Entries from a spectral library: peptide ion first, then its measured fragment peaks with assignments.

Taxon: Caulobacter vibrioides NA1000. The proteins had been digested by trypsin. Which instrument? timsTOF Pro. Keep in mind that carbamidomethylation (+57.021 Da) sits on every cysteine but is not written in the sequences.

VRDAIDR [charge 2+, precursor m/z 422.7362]
  273.118 <5> <y2-NH3>
  299.217 <5>
  303.170 <4>
  341.726 <4>
  344.155 <5>
  344.193 <4>
  354.180 <4> <b3-NH3>
  371.200 <8> <b3>
  399.196 <4>
  413.728 <7> <precursor-H2O++>
  414.212 <5>
  414.245 <11> <a4>
  425.208 <5> <b4-NH3>
  426.218 <4>
  437.216 <6>
  442.244 <18> <b4>
  474.267 <23> <y4>
  513.276 <3>
  527.330 <4> <a5>
  530.219 <3>
  555.320 <7> <b5>
  556.338 <6>
  557.333 <4>
  571.280 <3> <y5-H2O>
  572.356 <5>
  589.291 <39> <y5>
  624.359 <6>
  652.334 <4> <b6-H2O>
  668.374 <5>
  670.355 <32> <b6>
  687.349 <3>
  688.367 <6>
  690.350 <6>
  697.257 <3>
  711.380 <5>
  711.398 <7>
  728.359 <7>
  728.377 <9> <y6-NH3>
  748.363 <7>
  844.468 <100>
ID confidence: 0.98

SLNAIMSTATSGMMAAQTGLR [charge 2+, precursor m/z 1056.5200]
  299.168 <39> <int(LNA)>
  300.177 <28>
  302.115 <28>
  315.163 <33> <b3>
  327.163 <27>
  345.223 <71> <y3>
  386.201 <95> <b4>
  399.199 <31>
  446.281 <48> <y4>
  464.253 <24>
  471.296 <39> <a5>
  482.260 <55> <b5-NH3>
  499.287 <49> <b5>
  517.243 <44>
  571.323 <25>
  574.322 <36> <y5>
  574.343 <26>
  575.329 <52>
  612.316 <30> <b6-H2O>
  630.326 <100> <b6>
  645.373 <32> <y6>
  646.361 <43>
  646.392 <38>
  672.332 <26>
  699.345 <39> <b7-H2O>
  716.390 <30>
  717.410 <62>
  756.401 <29>
  783.387 <35>
  799.383 <59>
  800.410 <38> <b8-H2O>
  818.400 <33> <b8>
  853.421 <50>
  872.437 <41>
  973.478 <29> <b10-NH3>
  1038.494 <35>
  1122.549 <38> <y11>
  1223.598 <32> <y12>
  1224.590 <51>
  1482.730 <37> <y15>
ID confidence: 0.99